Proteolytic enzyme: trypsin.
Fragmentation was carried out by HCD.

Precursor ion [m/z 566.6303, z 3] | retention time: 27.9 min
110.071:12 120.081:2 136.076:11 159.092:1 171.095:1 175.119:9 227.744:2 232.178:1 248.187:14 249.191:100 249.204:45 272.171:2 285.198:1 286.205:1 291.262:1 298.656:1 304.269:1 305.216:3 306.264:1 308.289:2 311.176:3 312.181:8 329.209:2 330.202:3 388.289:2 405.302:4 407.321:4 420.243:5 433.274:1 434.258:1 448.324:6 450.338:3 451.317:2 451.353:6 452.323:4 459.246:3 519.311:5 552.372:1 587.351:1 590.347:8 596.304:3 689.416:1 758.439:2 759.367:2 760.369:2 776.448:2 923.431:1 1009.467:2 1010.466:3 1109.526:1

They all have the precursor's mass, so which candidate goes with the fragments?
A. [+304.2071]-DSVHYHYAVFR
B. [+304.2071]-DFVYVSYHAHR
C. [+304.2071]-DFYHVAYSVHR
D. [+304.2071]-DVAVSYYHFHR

Chosen: D ([+304.2071]-DVAVSYYHFHR). The b and y ions that match come to 3 for A, 3 for B, 3 for C and 12 for D.

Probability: 0.99
Peak identities:
* 175.119 = y1
* 312.181 = y2
* 459.246 = y3
* 596.304 = y4
* 298.656 = y4++
* 759.367 = y5
* 1009.467 = y7
* 420.243 = b1
* 519.311 = b2
* 590.347 = b3
* 689.416 = b4
* 776.448 = b5
* 758.439 = b5-H2O
* 110.071 = imm H
* 120.081 = imm F
* 136.076 = imm Y
* 305.216 = tag ion